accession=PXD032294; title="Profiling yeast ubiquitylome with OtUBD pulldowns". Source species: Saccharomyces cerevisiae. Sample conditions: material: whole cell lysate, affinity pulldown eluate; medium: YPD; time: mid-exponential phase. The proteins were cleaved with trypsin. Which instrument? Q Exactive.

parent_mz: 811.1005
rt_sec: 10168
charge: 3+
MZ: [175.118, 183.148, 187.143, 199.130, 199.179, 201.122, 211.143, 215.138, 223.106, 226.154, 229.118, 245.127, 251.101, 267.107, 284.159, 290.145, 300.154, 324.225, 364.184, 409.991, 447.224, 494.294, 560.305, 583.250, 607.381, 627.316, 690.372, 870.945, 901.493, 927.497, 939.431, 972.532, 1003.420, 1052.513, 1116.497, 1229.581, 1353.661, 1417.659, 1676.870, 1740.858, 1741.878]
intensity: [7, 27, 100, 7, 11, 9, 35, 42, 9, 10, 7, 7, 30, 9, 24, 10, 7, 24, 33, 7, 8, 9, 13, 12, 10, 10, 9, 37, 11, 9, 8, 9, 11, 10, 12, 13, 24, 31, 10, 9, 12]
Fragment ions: 175.12 -> y1; 290.15 -> y2; 627.32 -> y5; 1003.42 -> y8; 1116.50 -> y9; 1229.58 -> y10; 1417.66 -> y12; 1740.86 -> y15; 870.95 -> y15^2; 927.50 -> y16^2; 215.14 -> b2; 1353.66 -> y12-64; 284.16 -> b3-18; 447.22 -> b4-18; 560.31 -> b5-18; 187.14 -> a2; 183.15 -> internal LP-28; 201.12 -> internal LS; 211.14 -> internal LP; 223.11 -> internal SY-28; 251.10 -> internal SY; 324.23 -> internal LLP; 364.18 -> internal LSY
Match: TLSYLLPIISTILNM[Oxidation]DTHVDR
Match probability: 0.99
Matched intensity: 76% | Order not fixed by the main ion series: T1-L2, S3-L5, P7-I9, S10-T11, N14-D16, T17-V19